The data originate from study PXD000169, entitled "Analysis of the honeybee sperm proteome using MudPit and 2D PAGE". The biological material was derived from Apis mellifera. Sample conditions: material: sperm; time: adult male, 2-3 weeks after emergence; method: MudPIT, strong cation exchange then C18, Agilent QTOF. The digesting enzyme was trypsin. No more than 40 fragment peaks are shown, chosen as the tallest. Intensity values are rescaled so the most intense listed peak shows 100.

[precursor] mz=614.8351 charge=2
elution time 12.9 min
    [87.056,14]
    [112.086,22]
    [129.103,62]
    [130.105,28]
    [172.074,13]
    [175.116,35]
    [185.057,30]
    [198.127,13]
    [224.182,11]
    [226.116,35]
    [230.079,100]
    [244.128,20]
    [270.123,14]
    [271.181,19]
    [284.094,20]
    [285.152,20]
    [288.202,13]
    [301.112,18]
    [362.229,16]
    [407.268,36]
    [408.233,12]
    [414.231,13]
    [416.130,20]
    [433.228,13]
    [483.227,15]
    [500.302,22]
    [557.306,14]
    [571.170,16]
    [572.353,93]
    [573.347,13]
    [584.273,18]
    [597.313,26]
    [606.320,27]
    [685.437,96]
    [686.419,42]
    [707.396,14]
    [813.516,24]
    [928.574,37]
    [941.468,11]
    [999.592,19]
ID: DNADKLGNILR
Posterior probability: 99%
Molecular formula: C51H89N17O18; Monoisotopic mass: 1227.6571 Da; Intensity explained: 66%; Cleavages seen: 8 of 10; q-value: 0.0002; From protein: Ornithine aminotransferase, mitochondrial (410582, A0A7M7IW91); Residues: 397-407; Species: Apis mellifera; Measured neutral mass: 1227.656 Da
Peaks accounted for:
87.06 → immonium N
112.09 → immonium R-NH3
172.07 → internal-GN
175.12 → y1
230.08 → b2
244.13 → internal-DK
271.18 → y2-NH3
284.09 → b3-NH3
285.15 → internal-LGN
288.20 → y2
301.11 → b3
407.27 → y7++
414.23 → internal-DKLG
416.13 → b4
500.30 → y9++
557.31 → y10++
572.35 → y5
573.35 → y5 iso1
606.32 → p-NH3++
685.44 → y6
813.52 → y7
928.57 → y8
941.47 → b9
999.59 → y9